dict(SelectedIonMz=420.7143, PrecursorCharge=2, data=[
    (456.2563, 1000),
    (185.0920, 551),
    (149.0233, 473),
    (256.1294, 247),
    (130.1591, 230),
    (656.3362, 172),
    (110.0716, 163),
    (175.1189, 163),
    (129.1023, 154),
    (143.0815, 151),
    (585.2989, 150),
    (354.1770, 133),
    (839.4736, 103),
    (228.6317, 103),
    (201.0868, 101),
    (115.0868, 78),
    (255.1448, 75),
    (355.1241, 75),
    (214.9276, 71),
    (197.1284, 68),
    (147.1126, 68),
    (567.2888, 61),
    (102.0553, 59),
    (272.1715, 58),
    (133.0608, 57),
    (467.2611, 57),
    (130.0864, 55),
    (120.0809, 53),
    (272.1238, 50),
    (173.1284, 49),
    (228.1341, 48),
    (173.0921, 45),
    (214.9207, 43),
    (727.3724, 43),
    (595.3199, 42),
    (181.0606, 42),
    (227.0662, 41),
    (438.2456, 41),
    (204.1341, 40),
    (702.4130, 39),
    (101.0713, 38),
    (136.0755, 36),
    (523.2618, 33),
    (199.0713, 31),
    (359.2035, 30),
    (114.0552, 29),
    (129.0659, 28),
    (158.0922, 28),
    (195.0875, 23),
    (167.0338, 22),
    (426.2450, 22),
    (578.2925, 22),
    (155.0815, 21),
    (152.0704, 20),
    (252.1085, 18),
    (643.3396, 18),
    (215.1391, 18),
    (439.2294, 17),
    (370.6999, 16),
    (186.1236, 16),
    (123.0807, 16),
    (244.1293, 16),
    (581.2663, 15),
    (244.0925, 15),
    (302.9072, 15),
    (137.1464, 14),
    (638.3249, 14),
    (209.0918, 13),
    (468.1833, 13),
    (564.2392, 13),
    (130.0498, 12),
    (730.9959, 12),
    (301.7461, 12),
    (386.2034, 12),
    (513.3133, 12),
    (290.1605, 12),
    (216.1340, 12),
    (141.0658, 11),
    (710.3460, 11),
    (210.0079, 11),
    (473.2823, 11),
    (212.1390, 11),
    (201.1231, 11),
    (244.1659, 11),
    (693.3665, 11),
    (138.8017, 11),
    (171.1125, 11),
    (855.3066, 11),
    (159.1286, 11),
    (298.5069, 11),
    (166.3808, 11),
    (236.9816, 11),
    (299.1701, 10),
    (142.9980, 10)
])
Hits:
  [+42.0106]-AAAEPSPR (prob. 99%)
Formula: C35H57N11O13
Bonds covered: 7 of 7
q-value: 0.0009
From protein: Pyrroline-5-carboxylate reductase 3 (PYCR3, Q53H96)
Position in protein: 2-9
Peaks accounted for: 175.1189 = y1+; 272.1715 = y2+; 359.2035 = y3+; 456.2563 = y4+; 228.6317 = y4++; 585.2989 = y5+; 656.3362 = y6+; 727.3724 = y7+; 114.0552 = b1+; 185.0920 = b2+; 256.1294 = b3+; 158.0922 = y1-NH3+; 255.1448 = y2-NH3+; 438.2456 = y4-H2O+; 439.2294 = y4-NH3+; 567.2888 = y5-H2O+; 638.3249 = y6-H2O+; 710.3460 = y7-NH3+; 228.1341 = a3+; 115.0868 = int(AA-CO); 143.0815 = int(AA); 173.0921 = int(AE-CO); 201.0868 = int(AE); 272.1238 = int(AAE); 102.0553 = immonium E

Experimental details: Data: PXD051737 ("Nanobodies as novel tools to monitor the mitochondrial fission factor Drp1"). The sample material stems from Homo sapiens. The sample: strain: U2OS; material: cell lysate pull-down (bound fraction); extract: nanotrap immunoprecipitation. Digestion: trypsin. Acquisition was done on Q Exactive HF. Peaks come from MaxQuant's processed lists, in which most multiply charged fragments are given as 1+.